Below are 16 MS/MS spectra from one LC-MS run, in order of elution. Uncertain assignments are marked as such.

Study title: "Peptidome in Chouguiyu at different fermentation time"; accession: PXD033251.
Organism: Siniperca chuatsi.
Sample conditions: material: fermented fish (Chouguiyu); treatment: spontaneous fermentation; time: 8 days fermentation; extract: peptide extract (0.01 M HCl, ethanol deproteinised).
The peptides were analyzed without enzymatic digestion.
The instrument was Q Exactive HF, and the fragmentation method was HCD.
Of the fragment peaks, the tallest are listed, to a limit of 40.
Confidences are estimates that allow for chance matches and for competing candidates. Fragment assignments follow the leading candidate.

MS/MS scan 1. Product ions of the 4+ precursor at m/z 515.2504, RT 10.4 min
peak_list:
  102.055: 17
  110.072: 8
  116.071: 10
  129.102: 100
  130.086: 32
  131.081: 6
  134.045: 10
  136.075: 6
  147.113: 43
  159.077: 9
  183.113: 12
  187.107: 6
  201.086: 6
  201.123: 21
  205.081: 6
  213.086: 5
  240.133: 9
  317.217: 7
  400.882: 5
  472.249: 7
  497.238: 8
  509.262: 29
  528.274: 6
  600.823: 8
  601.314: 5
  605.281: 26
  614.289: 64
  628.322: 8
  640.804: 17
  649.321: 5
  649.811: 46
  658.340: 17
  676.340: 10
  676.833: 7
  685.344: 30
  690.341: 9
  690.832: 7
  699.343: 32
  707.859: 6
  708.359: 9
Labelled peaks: no ion series assigned
Leading candidate: no reliable match

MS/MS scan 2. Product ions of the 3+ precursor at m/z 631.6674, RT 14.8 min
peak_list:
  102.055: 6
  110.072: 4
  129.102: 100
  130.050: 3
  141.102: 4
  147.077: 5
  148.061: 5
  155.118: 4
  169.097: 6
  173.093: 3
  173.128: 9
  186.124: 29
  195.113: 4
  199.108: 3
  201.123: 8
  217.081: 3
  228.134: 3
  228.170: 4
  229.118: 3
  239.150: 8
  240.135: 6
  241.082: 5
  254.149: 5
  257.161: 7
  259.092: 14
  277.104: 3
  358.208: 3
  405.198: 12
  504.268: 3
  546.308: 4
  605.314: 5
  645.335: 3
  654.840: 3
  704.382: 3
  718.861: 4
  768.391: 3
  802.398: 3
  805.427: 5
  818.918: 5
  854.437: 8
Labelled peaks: 148.061 y1 +E, 277.104 y2 +E, 405.198 y3 +K, 504.268 y4 +V, 605.314 y5 +T, 704.382 y6 +V, 805.427 y7 +T, 546.308 y10^2 +TGK, 718.861 y13^2 +ETD, 768.391 y14^2 +V, 818.918 y15^2 +T, 854.437 y16^2 +A, 186.124 b2 +GK, 257.161 b3 +A, 358.208 b4 +T, 802.398 b8, 130.050 y1-H2O, 259.092 y2-H2O, 645.335 y12-H2O^2, 169.097 b2-NH3, 239.150 b3-H2O, 240.135 b3-NH3, 173.093 AT internal, 173.128 TV-CO internal, 201.123 TV internal, 217.081 TD internal, 228.170 VK internal, 229.118 VE internal, 102.055 imm E
Leading candidate: GKATVETDTGKTVTVKEE, probability 99%
Modifications: none | Residues the ladder does not order: G1-K2, E6-D8, T9-K11

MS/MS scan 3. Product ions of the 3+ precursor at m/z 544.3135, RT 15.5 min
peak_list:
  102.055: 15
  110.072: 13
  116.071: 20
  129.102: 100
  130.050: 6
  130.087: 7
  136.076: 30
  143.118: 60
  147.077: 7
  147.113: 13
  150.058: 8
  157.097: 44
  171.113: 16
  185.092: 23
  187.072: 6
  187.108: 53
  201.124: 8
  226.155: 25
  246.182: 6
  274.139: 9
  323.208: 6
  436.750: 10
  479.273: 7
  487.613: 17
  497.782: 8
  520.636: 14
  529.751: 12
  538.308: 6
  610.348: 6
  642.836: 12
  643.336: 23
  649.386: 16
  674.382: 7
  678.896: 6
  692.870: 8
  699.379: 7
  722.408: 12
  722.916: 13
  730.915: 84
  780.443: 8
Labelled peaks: 674.382 y5, 649.386 y10^2, 730.915 y11^2 +Y, 487.613 y11^3, 780.443 y12^2 +V, 520.636 y12^3, 171.113 b2 +AV, 479.273 b8^2, 130.050 y1-H2O, 722.408 y11-NH3^2, 143.118 a2, 538.308 prec-H2O^3, 102.055 imm E, 136.076 imm Y, 722.916 y11-NH3^2 13C
Leading candidate: AVYLRKPEKERIE, probability 90%
Modifications: none | Residues the ladder does not order: L4-E8, K9-E13

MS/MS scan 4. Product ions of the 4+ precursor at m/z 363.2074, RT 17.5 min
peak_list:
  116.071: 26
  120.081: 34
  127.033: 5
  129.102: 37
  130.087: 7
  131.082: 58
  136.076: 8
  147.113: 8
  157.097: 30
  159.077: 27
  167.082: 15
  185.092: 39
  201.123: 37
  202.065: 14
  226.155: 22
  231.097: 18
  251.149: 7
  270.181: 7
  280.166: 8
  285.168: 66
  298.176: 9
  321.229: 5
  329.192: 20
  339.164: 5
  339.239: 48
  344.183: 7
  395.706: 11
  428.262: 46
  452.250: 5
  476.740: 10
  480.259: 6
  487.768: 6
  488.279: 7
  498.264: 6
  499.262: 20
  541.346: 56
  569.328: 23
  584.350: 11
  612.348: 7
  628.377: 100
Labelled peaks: 147.113 y1 +K, 339.164 y6^2, 395.706 y7^2 +I, 452.250 y8^2 +I, 129.102 y1-H2O, 130.087 y1-NH3, 428.262 b4-H2O, 120.081 imm F
Leading candidate: FVKATIISRDGDK, probability 90%
Modifications: none | Protein: Myosin-7 (A0A1L5J2F4) | Residues the ladder does not order: F1-T5, S8-D12

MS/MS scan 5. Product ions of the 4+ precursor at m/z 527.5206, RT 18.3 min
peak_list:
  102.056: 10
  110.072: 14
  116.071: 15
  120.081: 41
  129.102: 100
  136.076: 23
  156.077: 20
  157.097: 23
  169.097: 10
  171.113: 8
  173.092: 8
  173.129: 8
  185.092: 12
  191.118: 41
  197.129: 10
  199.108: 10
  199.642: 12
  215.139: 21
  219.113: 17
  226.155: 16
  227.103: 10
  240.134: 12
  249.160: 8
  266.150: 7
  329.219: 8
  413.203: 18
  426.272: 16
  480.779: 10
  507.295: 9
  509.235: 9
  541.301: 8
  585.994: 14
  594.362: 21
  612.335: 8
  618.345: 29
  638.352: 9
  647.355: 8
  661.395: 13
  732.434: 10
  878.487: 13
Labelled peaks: 661.395 y7, 732.434 y8 +A, 219.113 b2 +AF, 129.102 y1-H2O, 191.118 a2, 102.056 imm E, 110.072 imm H, 120.081 imm F, 136.076 imm Y
Leading candidate: AFLYASHGAADEAAASGKKGGK, probability 60%; else anything else, probability 40%

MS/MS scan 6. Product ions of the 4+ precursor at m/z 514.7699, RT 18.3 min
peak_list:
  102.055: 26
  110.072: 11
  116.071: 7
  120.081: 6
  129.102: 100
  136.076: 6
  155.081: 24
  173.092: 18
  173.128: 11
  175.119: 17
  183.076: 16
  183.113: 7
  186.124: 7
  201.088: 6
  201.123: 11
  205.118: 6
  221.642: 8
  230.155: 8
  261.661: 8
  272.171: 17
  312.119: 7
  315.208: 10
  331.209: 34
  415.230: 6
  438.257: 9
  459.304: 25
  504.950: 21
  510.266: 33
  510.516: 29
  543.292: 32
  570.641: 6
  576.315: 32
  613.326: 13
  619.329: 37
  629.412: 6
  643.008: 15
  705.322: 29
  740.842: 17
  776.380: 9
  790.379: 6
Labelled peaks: 175.119 y1 +R, 331.209 y3 +GV, 459.304 y4 +K, 230.155 y4^2, 629.412 y6 +AV, 315.208 y6^2, 438.257 y12^3, 504.950 y14^3 +AE, 543.292 y15^3 +D, 576.315 y16^3 +V, 619.329 y17^3 +E, 643.008 y18^3 +A, 201.088 b2 +EA, 221.642 y4-NH3^2, 183.076 b2-H2O, 312.119 b3-H2O, 705.322 b13-H2O^2, 740.842 b14-H2O^2, 790.379 b15-H2O^2, 102.055 a1, 173.092 a2, 510.266 prec-H2O^4, 510.516 prec-NH3^4, 186.124 KG internal
Leading candidate: EAEVDAEQRRGADAVKGVR, probability 99%
Modifications: none | Residues the ladder does not order: A6-E7, Q8-D13, A14-V15, G17-V18

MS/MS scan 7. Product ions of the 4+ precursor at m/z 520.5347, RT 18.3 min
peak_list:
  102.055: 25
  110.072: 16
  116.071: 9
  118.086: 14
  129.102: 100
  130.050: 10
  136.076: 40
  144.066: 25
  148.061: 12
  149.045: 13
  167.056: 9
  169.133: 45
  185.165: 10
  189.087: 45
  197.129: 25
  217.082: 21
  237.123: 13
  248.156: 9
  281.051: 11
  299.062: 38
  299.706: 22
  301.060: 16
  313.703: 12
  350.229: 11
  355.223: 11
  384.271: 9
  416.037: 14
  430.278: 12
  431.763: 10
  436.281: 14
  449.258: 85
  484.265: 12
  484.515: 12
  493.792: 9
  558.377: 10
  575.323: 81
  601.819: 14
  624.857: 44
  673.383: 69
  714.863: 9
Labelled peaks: 118.086 y1 +V, 384.271 b3 +RVK, 313.703 b5^2 +EL, 248.156 b4-H2O^2, 355.223 b6-H2O^2, 102.055 imm E, 136.076 imm Y
Leading candidate: RVKELTYQTEEDKKNVV, probability 60%; else anything else, probability 40%

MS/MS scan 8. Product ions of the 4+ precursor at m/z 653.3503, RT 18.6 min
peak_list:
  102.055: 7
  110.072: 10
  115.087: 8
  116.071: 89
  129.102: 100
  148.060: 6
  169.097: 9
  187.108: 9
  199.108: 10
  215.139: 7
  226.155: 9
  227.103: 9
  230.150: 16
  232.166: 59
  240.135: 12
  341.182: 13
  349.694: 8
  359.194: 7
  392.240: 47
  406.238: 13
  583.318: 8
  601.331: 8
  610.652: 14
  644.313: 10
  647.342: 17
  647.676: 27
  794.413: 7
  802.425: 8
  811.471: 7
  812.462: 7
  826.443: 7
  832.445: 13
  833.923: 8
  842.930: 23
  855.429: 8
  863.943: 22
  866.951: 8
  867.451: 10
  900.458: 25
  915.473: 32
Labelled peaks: 116.071 y1 +P, 900.458 y16^2, 794.413 y21^3, 230.150 b2 +TK, 359.194 b3 +E, 601.331 b5 +KN, 349.694 b6^2 +P, 811.471 b7 +L, 406.238 b7^2, 832.445 b22^3, 199.108 y2-H2O, 855.429 y8-H2O, 842.930 y15-H2O^2, 341.182 b3-H2O, 583.318 b5-H2O, 102.055 imm E
Leading candidate: TKEKNPLPTKETIEQERKGDATP, probability 90%
Modifications: none | Protein: Thymosin beta (A0A8T9JBE4) | Residues the ladder does not order: T1-K2, K4-N5, P8-T22

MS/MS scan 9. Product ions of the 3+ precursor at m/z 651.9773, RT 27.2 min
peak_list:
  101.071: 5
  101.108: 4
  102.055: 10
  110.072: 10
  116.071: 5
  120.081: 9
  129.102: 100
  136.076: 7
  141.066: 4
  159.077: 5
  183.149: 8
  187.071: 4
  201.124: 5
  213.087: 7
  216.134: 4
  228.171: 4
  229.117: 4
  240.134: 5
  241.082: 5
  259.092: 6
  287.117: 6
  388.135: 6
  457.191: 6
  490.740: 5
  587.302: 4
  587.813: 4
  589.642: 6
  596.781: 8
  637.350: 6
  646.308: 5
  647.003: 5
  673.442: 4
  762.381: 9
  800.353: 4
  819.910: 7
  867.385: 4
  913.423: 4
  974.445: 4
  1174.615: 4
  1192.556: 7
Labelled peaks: 287.117 y2 +HM, 867.385 y7, 490.740 y8^2 +L, 1192.556 y10 +PD, 596.781 y10^2, 913.423 y15^2, 228.171 b2 +KV, 974.445 b8, 101.108 a1, 646.308 prec-NH3^3, 388.135 EEE internal, 102.055 imm E, 110.072 imm H, 120.081 imm F
Leading candidate: KVEEEFPDLSKHNNHM, probability 90%
Modifications: none | Protein: creatine kinase (C7ASM1) | Residues the ladder does not order: E3-F6, P7-D8, S10-N14, H15-M16

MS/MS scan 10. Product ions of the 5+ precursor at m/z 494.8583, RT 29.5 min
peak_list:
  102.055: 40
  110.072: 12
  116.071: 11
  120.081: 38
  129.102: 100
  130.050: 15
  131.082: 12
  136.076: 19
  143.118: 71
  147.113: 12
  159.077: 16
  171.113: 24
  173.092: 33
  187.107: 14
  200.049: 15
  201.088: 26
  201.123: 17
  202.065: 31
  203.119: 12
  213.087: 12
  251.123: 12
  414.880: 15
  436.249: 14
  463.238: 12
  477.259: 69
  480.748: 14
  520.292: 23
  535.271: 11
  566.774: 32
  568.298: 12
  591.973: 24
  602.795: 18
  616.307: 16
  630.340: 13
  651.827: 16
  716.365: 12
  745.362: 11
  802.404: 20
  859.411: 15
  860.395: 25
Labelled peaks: 480.748 y7^2, 566.774 y9^2 +GD, 616.307 y10^2 +V, 651.827 y11^2 +A, 129.102 b2^2 +KK, 436.249 b7^2, 520.292 b9^2 +PA, 102.055 imm E
Leading candidate: KKEVKEEPAEAVGDWRKNIED, probability 90%
Modifications: none | Protein: Troponin I (B9VJM2) | Residues the ladder does not order: E3-E7, P8-A9, G13-D14, W15-D21

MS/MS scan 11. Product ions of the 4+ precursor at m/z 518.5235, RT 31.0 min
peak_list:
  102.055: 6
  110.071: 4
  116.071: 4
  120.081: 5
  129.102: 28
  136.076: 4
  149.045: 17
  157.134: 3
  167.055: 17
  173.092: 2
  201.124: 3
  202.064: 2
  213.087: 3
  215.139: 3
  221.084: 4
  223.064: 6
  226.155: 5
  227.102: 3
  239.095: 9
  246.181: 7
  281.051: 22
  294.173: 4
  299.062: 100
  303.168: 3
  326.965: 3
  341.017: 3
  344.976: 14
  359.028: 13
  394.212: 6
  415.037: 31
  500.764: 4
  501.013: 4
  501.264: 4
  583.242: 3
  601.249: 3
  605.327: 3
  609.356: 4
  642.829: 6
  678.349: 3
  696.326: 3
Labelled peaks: 294.173 y5^2, 394.212 y7^2 +AE, 501.264 y9^2 +VD, 642.829 b11^2, 678.349 b12^2 +A, 102.055 imm E
Leading candidate: SRVRELEAEVDAEQRRGA, probability 60%; else anything else, probability 40%

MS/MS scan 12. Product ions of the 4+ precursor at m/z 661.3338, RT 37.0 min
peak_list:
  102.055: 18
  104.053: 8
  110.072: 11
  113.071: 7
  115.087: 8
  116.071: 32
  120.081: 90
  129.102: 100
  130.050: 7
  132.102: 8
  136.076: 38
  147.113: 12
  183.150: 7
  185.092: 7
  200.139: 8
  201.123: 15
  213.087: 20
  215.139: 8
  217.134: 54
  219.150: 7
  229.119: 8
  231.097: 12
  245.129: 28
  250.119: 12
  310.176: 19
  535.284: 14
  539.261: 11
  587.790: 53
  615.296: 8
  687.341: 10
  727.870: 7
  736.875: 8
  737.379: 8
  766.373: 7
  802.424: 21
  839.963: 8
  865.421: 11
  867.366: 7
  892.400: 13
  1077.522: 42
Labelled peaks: 132.102 y1 +L, 802.424 y14^2, 535.284 y14^3, 892.400 b7, 250.119 a2, 102.055 imm E, 104.053 imm M, 110.072 imm H, 120.081 imm F, 136.076 imm Y
Leading candidate: NYKVEEEFPDLSKHNNHMAKVL, probability 60%; else anything else, probability 40%

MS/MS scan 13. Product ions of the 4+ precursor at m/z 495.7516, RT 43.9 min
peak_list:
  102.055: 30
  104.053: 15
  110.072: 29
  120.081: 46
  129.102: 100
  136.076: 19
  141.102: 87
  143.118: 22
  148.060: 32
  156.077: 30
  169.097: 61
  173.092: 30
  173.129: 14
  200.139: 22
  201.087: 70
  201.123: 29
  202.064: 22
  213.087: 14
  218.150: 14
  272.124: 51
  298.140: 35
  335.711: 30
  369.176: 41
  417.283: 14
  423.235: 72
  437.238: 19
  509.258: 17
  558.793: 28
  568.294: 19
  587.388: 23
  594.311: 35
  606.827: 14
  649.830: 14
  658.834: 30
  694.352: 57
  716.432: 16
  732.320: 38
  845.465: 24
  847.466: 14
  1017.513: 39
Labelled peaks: 218.150 y2 +AK, 417.283 y4 +AK, 587.388 y6 +AV, 716.432 y7 +E, 847.466 y8 +M, 568.294 y11^2 +SSN, 732.320 b6, 129.102 y1-H2O, 200.139 y2-H2O, 201.123 y2-NH3, 102.055 imm E, 104.053 imm M
Leading candidate: KMEIDDLSSNMEAVAKAK, probability 90%
Modifications: none | Residues the ladder does not order: K1-D6, S8-N10, A13-V14, A15-K16, A17-K18

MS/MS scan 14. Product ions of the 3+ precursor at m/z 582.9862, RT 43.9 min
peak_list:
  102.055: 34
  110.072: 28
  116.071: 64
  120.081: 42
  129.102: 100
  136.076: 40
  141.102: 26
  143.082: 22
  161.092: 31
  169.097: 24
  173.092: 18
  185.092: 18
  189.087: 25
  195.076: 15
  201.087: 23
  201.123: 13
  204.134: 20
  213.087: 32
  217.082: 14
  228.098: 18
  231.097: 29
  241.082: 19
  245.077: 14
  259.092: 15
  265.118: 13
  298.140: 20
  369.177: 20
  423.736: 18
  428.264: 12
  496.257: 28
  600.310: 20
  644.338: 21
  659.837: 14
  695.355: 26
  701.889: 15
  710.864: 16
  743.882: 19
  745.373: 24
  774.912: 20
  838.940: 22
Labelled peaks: 204.134 y2 +KG, 701.889 y13^2, 189.087 b2 +ST, 228.098 b3-H2O, 161.092 a2, 102.055 imm E, 110.072 imm H, 120.081 imm F
Leading candidate: STGVFTTIEKASAHLKG, probability 60%; else anything else, probability 40%

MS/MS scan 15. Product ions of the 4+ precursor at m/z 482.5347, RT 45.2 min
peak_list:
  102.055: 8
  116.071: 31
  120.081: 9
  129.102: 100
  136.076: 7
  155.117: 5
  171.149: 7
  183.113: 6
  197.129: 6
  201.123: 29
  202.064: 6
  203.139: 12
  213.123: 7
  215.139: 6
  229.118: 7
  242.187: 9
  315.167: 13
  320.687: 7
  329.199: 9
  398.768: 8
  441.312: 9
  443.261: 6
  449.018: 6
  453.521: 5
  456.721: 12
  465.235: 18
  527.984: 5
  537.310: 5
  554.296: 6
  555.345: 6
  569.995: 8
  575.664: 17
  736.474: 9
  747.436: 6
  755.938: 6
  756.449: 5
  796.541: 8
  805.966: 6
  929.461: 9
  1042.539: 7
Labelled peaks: 203.139 y2 +LA, 315.167 b3 +KAD, 443.261 b4 +K, 929.461 b8, 465.235 b8^2, 1042.539 b9 +L, 755.938 b13^2, 575.664 b15^3 +VD, 183.113 b2-NH3, 554.296 b5-H2O, 456.721 b8-NH3^2, 747.436 b13-NH3^2, 102.055 imm E
Leading candidate: KADKEIEDLKIKVVDLA, probability 90%
Modifications: none | Protein: Troponin I (B9VJM2) | Residues the ladder does not order: K1-D3, E5-D8, K10-V13, V14-D15, L16-A17

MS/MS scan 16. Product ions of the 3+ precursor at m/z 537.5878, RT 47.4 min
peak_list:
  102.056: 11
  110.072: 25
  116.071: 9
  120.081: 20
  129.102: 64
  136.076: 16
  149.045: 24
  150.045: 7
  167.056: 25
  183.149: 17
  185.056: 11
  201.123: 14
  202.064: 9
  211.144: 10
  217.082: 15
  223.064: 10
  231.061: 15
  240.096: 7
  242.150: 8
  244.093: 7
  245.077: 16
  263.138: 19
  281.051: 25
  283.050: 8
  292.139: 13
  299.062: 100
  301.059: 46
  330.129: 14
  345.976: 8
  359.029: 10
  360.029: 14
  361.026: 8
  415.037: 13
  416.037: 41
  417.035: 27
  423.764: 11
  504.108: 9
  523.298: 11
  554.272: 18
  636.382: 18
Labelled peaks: 263.138 y2 +PF, 554.272 y5 +PGH, 231.061 b2 +DD, 330.129 b3 +V, 110.072 imm H, 120.081 imm F
Leading candidate: DDVIQTGVDNPGHPF, probability 90%
Modifications: none | Protein: creatine kinase (C7ASM1) | Residues the ladder does not order: I4-N10, P11-H13, P14-F15